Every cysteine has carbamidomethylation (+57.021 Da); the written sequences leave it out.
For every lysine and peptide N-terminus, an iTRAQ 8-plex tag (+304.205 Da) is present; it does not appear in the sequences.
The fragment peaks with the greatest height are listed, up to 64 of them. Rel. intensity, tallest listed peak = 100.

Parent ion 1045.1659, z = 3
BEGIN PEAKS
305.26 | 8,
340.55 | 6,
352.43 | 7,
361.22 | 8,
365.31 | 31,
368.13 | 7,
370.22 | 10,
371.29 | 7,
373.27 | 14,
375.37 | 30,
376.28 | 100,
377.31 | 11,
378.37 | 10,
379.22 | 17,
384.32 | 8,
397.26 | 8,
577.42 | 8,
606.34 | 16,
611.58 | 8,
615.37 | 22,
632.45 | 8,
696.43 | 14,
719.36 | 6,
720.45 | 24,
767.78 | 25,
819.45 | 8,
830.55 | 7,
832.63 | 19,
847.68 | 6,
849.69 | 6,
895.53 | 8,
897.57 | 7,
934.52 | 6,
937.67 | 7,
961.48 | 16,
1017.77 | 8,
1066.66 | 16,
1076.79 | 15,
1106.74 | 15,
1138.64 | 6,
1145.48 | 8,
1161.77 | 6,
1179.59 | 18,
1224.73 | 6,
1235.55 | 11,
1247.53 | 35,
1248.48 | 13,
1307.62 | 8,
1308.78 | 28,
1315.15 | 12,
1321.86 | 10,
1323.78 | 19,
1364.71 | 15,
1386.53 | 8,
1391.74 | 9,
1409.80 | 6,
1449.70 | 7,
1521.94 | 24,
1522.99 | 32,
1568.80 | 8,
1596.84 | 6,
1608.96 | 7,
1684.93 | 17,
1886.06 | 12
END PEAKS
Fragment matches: y6+ (719.36), y7+ (832.63), y8+ (961.48), y9+ (1076.79), y12+ (1321.86), b4+ (720.45), b6+ (1066.66), b7+ (1179.59), b8+ (1307.62), b10+ (1521.94), b11+ (1608.96), y3-H2O+ (384.32), y10-H2O+ (1145.48), b3-H2O+ (615.37), b5-H2O+ (830.55), b7-H2O+ (1161.77), b9-NH3+ (1391.74)
Top candidate: QTVSQW(diox)LQTLSGM(ox)SASDELDDSQVR - 40% or something else - 60%
Observed mass: 3132.476 Da

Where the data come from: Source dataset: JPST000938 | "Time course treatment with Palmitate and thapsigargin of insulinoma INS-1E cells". Origin (species): Rattus rattus. Sample details: material: INS-1E insulinoma cells; strain: INS-1E. Proteolytic enzyme: trypsin. The fragmentation method was CID, and the measurements were made on LTQ Orbitrap Velos. Low-resolution MS/MS; allow 0.5 m/z on fragment masses.